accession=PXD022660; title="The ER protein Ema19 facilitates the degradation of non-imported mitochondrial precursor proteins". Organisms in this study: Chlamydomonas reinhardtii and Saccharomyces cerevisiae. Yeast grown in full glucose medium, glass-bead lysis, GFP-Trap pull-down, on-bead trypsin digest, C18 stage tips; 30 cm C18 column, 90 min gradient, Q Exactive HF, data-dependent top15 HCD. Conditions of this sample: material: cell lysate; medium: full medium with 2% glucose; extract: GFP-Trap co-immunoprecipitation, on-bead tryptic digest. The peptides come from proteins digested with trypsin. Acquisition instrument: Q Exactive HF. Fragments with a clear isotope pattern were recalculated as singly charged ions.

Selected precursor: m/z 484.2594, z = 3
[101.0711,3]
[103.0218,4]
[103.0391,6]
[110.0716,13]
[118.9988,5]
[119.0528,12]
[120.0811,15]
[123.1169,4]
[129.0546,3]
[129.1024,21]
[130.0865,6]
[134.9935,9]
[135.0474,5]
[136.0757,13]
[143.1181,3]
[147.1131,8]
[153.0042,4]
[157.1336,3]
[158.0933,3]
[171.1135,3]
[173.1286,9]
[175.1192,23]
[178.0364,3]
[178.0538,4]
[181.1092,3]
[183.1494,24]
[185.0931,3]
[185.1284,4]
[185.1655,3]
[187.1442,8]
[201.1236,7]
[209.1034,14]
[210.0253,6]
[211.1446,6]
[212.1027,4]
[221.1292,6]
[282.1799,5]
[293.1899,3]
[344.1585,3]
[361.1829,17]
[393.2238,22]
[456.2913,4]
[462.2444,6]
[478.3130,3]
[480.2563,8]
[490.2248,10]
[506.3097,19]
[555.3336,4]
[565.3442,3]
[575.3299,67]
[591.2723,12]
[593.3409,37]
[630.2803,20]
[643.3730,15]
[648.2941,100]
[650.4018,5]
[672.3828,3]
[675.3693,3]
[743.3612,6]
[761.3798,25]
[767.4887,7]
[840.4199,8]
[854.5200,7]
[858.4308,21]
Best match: HALALSPIGTEGER [very high, 99%]
Modified residues: none; Formula: C62H103N19O21; Precursor error: -0.8 ppm; Explained intensity: 69%; Bond coverage: 10 of 13; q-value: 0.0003; Measured neutral mass: 1449.756 Da; Residues whose order the peaks leave open: H1-A2, L3-A4, G12-E13
Interpreted peaks:
[101.0711,3] [n/a]
[103.0218,4] [n/a]
[103.0391,6] [n/a]
[110.0716,13] [immonium H]
[118.9988,5] [n/a]
[119.0528,12] [n/a]
[120.0811,15] [n/a]
[123.1169,4] [n/a]
[129.0546,3] [n/a]
[129.1024,21] [n/a]
[130.0865,6] [n/a]
[134.9935,9] [n/a]
[135.0474,5] [n/a]
[136.0757,13] [n/a]
[143.1181,3] [int(IG-CO)]
[147.1131,8] [n/a]
[153.0042,4] [n/a]
[157.1336,3] [int(AL-CO)]
[158.0933,3] [y1-NH3+]
[171.1135,3] [int(IG)]
[173.1286,9] [int(LS-CO)]
[175.1192,23] [y1+]
[178.0364,3] [n/a]
[178.0538,4] [n/a]
[181.1092,3] [a2+]
[183.1494,24] [int(PI-CO)]
[185.0931,3] [int(SP)]
[185.1284,4] [int(AL)]
[185.1655,3] [n/a]
[187.1442,8] [n/a]
[201.1236,7] [int(LS)]
[209.1034,14] [b2+]
[210.0253,6] [n/a]
[211.1446,6] [int(PI)]
[212.1027,4] [n/a]
[221.1292,6] [n/a]
[282.1799,5] [n/a]
[293.1899,3] [n/a]
[344.1585,3] [y3-NH3+]
[361.1829,17] [y3+]
[393.2238,22] [b4+]
[456.2913,4] [n/a]
[462.2444,6] [n/a]
[478.3130,3] [a5+]
[480.2563,8] [n/a]
[490.2248,10] [y4+]
[506.3097,19] [b5+]
[555.3336,4] [n/a]
[565.3442,3] [a6+]
[575.3299,67] [b6-H2O+]
[591.2723,12] [y5+]
[593.3409,37] [b6+]
[630.2803,20] [y6-H2O+]
[643.3730,15] [n/a]
[648.2941,100] [y6+]
[650.4018,5] [n/a]
[672.3828,3] [b7-H2O+]
[675.3693,3] [n/a]
[743.3612,6] [y7-H2O+]
[761.3798,25] [y7+]
[767.4887,7] [n/a]
[840.4199,8] [y8-H2O+]
[854.5200,7] [n/a]
[858.4308,21] [y8+]